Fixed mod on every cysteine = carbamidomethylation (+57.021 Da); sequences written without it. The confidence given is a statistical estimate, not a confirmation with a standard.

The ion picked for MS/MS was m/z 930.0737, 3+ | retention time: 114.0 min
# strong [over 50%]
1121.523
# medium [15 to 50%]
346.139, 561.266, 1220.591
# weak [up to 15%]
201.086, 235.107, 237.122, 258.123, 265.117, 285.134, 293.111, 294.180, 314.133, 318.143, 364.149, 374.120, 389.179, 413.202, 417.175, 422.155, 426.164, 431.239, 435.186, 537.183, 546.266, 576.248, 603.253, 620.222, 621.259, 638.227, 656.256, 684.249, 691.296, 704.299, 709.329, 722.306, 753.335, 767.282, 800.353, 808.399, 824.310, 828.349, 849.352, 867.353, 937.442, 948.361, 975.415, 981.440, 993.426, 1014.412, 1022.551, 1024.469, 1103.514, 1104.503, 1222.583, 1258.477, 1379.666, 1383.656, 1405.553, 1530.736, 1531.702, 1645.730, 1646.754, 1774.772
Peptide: EAYAWTYEEDFYVPSEVYDHFK (0.99)
Modifications: none
Calculated mass: 2787.2017 Da
Precursor error: -0.9 ppm
Backbone bonds with an ion: 18 of 21
Source protein: Transketolase (BATR1942_06975, A0ABM5LWU4)
Species: Bacillus atrophaeus
Order taken from the database: E1-A2, Y7-E8, F21-K22
Matched peaks:
* 294.180 = y2
* 431.239 = y3
* 546.266 = y4
* 709.329 = y5
* 808.399 = y6
* 937.442 = y7
* 1024.469 = y8
* 1121.523 = y9
* 561.266 = y9^2
* 1220.591 = y10
* 1383.656 = y11
* 1530.736 = y12
* 1645.730 = y13
* 1774.772 = y14
* 201.086 = b2
* 364.149 = b3
* 435.186 = b4
* 621.259 = b5
* 722.306 = b6
* 1014.412 = b8
* 1258.477 = b10
* 1405.553 = b11
* 1103.514 = y9-H2O
* 1104.503 = y9-NH3
* 346.139 = b3-H2O
* 417.175 = b4-H2O
* 603.253 = b5-H2O
* 704.299 = b6-H2O
* 235.107 = internal AY
* 237.122 = internal TY-CO
* 258.123 = internal AW
* 265.117 = internal TY
* 285.134 = internal HF
* 293.111 = internal YE
* 314.133 = internal PSE
* 374.120 = internal EED
* 413.202 = internal VPSE
* 422.155 = internal YEE
* 426.164 = internal DFY
* 537.183 = internal YEED
* 691.296 = internal PSEVYD

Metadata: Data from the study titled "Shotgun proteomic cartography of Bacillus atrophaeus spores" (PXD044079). The sample originates from Bacillus atrophaeus ATCC 9372. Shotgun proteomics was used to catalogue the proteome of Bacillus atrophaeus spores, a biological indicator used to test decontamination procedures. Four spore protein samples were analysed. The digest was prepared with trypsin. Note that the instrument was Q Exactive HF.